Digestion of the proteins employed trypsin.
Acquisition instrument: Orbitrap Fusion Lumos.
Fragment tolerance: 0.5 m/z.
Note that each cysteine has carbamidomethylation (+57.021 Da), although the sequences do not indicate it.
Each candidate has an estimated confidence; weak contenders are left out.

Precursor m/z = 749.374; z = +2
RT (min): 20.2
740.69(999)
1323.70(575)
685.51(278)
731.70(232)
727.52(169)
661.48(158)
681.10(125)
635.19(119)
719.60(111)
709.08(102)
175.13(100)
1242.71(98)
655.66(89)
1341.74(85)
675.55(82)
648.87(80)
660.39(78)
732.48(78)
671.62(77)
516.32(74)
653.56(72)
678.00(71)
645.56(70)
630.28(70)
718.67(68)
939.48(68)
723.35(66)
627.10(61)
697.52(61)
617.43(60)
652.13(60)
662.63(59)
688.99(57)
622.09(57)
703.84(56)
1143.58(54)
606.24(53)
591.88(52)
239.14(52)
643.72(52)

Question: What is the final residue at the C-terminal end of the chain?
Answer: Arginine, symbol R.

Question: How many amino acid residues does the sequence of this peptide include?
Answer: Residue count: 12.

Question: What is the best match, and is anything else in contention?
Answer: HTVEQQSERLDR (prob. 99%)

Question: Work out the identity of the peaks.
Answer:
| m/z | ion |
|---|---|
| 175.13 | y1 |
| 516.32 | y8²⁺ |
| 630.28 | y10²⁺ |
| 681.10 | y11²⁺ |
| 239.14 | b2 |
| 723.35 | b6 |
| 939.48 | b8 |
| 1323.70 | b11 |
| 1143.58 | y9-NH3 |
| 1242.71 | y10-NH3 |
| 740.69 | precursor-H2O²⁺ |

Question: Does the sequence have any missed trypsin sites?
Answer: Count: 1. Location: after R9.

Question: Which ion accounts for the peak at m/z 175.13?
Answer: The ion observed at m/z 175.13 is y1. It represents the last residue (R), charge 1+.